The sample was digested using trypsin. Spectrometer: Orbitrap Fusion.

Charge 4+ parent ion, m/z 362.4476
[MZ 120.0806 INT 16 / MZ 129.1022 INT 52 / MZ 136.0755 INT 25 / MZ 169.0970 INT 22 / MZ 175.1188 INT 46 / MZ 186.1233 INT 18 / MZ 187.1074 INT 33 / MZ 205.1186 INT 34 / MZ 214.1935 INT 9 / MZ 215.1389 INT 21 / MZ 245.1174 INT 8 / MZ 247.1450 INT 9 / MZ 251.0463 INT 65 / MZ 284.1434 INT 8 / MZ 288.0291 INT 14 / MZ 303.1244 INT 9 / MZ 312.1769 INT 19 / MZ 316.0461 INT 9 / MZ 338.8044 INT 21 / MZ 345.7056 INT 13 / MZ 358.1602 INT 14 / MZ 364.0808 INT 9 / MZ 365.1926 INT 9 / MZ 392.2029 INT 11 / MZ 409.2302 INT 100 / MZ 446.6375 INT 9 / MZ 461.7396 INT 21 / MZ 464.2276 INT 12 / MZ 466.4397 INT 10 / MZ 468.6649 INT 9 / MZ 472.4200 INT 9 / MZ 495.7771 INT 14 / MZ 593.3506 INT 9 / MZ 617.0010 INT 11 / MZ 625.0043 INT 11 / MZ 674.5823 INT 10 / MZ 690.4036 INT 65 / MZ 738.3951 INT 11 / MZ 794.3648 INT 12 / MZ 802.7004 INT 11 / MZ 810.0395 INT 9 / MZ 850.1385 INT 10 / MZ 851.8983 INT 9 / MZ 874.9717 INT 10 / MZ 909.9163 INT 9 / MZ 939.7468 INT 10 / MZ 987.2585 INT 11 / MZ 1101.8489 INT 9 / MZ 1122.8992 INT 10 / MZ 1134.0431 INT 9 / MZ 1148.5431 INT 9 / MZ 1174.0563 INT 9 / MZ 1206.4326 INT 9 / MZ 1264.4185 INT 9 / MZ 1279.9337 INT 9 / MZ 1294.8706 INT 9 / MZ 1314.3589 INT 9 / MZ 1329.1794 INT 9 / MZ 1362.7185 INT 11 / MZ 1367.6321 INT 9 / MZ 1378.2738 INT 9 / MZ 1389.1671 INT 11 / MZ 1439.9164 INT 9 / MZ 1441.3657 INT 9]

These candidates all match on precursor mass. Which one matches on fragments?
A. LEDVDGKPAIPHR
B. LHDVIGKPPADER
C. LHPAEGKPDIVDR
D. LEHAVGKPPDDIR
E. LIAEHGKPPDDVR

Final answer: A, LEDVDGKPAIPHR. A count of matched b and y ions gives 9 for A, 1 for B, 1 for C, 1 for D and 1 for E.

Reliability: 0.99
Peak labels: 175.1188 = y1 | 312.1769 = y2 | 409.2302 = y3 | 205.1186 = y3^2 | 593.3506 = y5 | 690.4036 = y6 | 345.7056 = y6^2 | 495.7771 = y9^2 | 358.1602 = b3 | 392.2029 = y3-17 | 215.1389 = a2